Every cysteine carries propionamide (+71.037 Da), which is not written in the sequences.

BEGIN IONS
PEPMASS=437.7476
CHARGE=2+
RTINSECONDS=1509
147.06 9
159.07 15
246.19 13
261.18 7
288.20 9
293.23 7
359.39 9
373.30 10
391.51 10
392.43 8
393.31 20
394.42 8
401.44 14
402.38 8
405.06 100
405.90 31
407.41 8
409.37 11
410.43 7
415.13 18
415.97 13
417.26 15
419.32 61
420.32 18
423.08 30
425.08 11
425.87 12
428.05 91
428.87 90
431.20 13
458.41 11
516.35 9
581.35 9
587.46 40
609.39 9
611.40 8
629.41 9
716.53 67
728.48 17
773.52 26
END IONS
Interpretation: TGEEVIVK
P(correct): 99%
Alternative assignments: -
Modified residues: none
Formula: C38H67N9O14
Precursor error: -0.1 ppm
Bond coverage: 7 of 7
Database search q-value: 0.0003
Protein: Ubiquinone biosynthesis protein (CD630_27470, Q183I3)
Neutral mass: 873.481 Da
Fragment annotation:
147.06,y1+
246.19,y2+
359.39,y3+
458.41,y4+
587.46,y5+
716.53,y6+
773.52,y7+
159.07,b2+
288.20,b3+
417.26,b4+
516.35,b5+
629.41,b6+
728.48,b7+
611.40,b6-H2O+

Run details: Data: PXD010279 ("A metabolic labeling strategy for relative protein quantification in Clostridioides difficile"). This one is from Clostridioides difficile 630. Sample conditions: strain: 630Δerm; material: cells; extract: cytosolic protein fraction; medium: brain heart infusion (BHI) complex medium; time: late exponential phase; internal standard: 15N-labelled cells grown on 15N-CDCM. Digested with trypsin. Acquisition: CID on LTQ Orbitrap Velos. Expect fragment mass errors of up to 0.5 m/z.